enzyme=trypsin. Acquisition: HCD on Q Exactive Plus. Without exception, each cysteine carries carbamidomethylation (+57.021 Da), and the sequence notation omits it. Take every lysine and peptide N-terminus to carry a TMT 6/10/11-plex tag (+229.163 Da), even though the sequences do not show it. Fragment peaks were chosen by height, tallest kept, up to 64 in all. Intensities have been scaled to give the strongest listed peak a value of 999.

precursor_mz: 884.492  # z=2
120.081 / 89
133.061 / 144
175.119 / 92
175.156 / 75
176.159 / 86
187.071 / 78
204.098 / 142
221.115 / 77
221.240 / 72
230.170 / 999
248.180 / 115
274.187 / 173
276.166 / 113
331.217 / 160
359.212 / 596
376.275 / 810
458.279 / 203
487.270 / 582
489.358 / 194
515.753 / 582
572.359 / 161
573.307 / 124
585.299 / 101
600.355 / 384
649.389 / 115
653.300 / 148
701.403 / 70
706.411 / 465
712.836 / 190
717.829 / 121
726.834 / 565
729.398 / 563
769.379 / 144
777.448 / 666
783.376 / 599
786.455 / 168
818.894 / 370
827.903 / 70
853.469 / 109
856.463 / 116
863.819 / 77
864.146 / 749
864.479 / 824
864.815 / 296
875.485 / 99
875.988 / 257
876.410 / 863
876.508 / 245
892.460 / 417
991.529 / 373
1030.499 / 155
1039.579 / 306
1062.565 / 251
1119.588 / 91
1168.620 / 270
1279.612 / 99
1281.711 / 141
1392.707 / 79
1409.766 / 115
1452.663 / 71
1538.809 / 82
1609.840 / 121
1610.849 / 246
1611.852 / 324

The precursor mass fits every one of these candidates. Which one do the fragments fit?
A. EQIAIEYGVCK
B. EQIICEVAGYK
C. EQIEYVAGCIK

C
The b and y ions that match come to 8 for A, 8 for B and 20 for C.

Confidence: 99%
Fragment annotation: {"230.170": "intact tag", "376.275": "y1", "777.448": "y5", "359.212": "b1", "487.270": "b2", "729.398": "b4", "706.411": "y4", "892.460": "b5", "600.355": "b3", "991.529": "b6", "1039.579": "y7", "1168.620": "y8", "1062.565": "b7", "876.508": "y6", "489.358": "y2", "572.359": "a3", "331.217": "a1", "1281.711": "y9", "1409.766": "y10", "649.389": "y3", "875.485": "precursor-H2O++", "1279.612": "b9", "1119.588": "b8", "1392.707": "b10", "701.403": "a4"}